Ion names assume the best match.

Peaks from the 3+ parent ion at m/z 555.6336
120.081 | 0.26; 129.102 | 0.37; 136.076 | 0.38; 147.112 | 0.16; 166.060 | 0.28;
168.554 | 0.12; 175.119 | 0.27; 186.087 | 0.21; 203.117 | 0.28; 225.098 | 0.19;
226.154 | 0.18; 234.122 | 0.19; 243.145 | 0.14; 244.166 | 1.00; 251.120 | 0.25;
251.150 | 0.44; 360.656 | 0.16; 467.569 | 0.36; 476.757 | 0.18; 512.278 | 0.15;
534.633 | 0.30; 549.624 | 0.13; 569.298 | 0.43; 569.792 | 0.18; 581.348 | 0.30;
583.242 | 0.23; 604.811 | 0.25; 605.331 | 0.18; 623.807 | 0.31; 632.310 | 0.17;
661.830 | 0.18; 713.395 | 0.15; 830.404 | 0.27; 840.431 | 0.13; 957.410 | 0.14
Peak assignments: 147.11 [y_1 +K]; 244.17 [y_2 +P]; 713.40 [y_7]; 476.76 [b_9^2]; 512.28 [b_10^2 +A]; 569.30 [b_11^2 +N]; 604.81 [b_12^2 +A]; 661.83 [b_13^2 +N]; 129.10 [y_1-H2O]; 226.15 [y_2-H2O]; 549.62 [precursor-H2O^3]
Potential peptides:
1) HGAK[+57.0215]MVTAVANANVPK (0.20)
2) H[+57.0215]GAKMVTAVANANVPK (0.10)

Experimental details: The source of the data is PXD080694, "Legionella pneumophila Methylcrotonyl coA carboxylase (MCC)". The study's record names Legionella pneumophila subsp. pneumophila and Legionella pneumophila subsp. pneumophila str. Philadelphia 1. Experimental condition: strain: Philadelphia 1 (ATCC 33152); extract: StrepXT affinity purification, SDS-PAGE gel band. For digestion, trypsin was used. Acquired on Orbitrap Exploris 240.